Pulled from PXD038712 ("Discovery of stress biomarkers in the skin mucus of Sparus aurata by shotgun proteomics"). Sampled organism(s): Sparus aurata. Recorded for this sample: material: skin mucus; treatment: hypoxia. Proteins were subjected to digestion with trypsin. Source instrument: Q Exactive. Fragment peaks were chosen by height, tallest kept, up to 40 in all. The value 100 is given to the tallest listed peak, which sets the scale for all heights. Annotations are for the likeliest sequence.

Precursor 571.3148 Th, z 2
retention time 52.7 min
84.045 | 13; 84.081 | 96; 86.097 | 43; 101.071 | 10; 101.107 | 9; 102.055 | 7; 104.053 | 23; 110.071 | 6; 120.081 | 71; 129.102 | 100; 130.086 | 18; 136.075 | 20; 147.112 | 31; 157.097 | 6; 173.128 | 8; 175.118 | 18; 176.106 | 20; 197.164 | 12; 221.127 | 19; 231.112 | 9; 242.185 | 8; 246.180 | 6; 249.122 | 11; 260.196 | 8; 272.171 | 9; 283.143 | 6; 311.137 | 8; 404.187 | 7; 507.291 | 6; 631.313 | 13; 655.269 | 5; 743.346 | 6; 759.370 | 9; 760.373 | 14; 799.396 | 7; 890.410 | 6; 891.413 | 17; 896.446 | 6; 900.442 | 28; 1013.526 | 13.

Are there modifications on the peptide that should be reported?
No, there is none to report.

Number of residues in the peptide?
A total of 9 residues.

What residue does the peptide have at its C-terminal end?
K = lysine.

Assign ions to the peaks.
84.045	imm E-H2O
84.081	imm K-NH3
86.097	imm L/I
101.107	a1+
102.055	imm E
120.081	imm F
129.102	y1-H2O+
130.086	y1-NH3+
136.075	imm Y
147.112	y1+
242.185	b2+
246.180	y2+
507.291	y4+
799.396	y6+
896.446	b7+
900.442	y7+
1013.526	y8+

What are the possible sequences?
KLTYENFVK, probability 0.99
Probably mixed in: FTMQNLNDR/2 at m/z 569.77, with y1+ 175.118, b2+ 249.122, y3+ 404.187, y5+ 631.313, y6+ 759.370, y7+ 890.410